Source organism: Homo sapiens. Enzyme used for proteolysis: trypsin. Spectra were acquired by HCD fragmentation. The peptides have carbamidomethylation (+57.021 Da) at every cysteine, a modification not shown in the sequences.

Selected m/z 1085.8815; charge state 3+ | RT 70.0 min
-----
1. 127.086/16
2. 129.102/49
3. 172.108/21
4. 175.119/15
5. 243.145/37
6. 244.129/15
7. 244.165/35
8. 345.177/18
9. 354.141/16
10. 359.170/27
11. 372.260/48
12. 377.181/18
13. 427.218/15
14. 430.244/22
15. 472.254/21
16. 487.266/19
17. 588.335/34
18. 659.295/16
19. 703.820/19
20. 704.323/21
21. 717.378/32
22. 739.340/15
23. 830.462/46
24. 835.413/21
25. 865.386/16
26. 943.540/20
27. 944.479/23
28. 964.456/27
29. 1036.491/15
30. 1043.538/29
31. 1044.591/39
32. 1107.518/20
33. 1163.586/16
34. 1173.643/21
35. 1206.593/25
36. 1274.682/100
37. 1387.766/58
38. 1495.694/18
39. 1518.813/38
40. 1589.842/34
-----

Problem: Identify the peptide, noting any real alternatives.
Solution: {"(+43.01)-KAPGFGGFGSSAVSGGSTAAMITETIIETDKPK": 0.99}

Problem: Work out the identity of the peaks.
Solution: y1-H2O at 129.102 | b1 at 172.108 | b2 at 243.145 | int. DK at 244.129 | y2 at 244.165 | int. TDK at 345.177 | int. PGFG at 359.170 | y3 at 372.260 | y5 at 588.335 | y6 at 717.378 | b17-NH3++ at 739.340 | y7 at 830.462 | y8 at 943.540 | y18-H2O++ at 944.479 | b11 at 1036.491 | y9 at 1044.591 | b12 at 1107.518 | y10 at 1173.643 | b13 at 1206.593 | y11 at 1274.682 | y12 at 1387.766 | y13 at 1518.813 | y14 at 1589.842

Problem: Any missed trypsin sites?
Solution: 1 skipped, after K1.

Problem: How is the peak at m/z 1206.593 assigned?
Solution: The identity of the m/z 1206.593 peak is b13: the first 13 residues (KAPGFGGFGSSAV), charge 1+.

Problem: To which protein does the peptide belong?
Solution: Coatomer subunit delta (ARCN1, P48444), residues 179 to 211.